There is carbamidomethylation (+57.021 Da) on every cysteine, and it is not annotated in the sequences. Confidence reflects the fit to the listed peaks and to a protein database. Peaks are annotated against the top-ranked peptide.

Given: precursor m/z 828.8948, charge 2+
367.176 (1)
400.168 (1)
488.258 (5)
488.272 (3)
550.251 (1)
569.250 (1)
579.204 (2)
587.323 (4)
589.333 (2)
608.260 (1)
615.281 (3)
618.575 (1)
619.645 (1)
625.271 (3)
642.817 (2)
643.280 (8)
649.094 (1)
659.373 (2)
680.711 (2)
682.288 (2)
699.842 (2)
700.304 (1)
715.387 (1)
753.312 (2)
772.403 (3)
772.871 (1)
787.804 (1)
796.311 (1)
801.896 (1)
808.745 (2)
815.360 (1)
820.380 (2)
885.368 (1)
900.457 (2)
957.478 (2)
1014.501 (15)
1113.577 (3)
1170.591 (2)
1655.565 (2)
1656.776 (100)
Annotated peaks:
| m/z | ion |
|---|---|
| 488.258 | y5 |
| 587.323 | y6 |
| 615.281 | a10 |
| 625.271 | b10-H2O |
| 642.817 | y17²⁺ |
| 643.280 | b10 |
| 682.288 | b11-H2O |
| 699.842 | y19²⁺ |
| 700.304 | b11 |
| 715.387 | y8 |
| 772.403 | y9 |
| 820.380 | prec-NH3²⁺ |
| 885.368 | b14 |
| 900.457 | y11 |
| 957.478 | y12 |
| 1014.501 | y13 |
| 1113.577 | y14 |
| 1170.591 | y15 |
| 1656.776 | prec |
Possible identities:
1. GGGSGGGGGVGGAGGGAVGAGQR - 99%
Modified residues: none; Molecular formula: C63H105N27O26; Monoisotopic mass: 1655.7724 Da; Error: +1.6 ppm; Bonds covered: 11 of 22; Residues whose order the peaks leave open: G1-S4, A13-G14, G16-A17, G19-R23

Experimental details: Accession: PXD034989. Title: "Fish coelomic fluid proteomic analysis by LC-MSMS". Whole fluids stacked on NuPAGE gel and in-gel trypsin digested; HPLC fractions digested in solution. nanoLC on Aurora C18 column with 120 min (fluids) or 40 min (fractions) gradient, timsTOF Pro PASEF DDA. Protease used: trypsin. The data come from timsTOF Pro.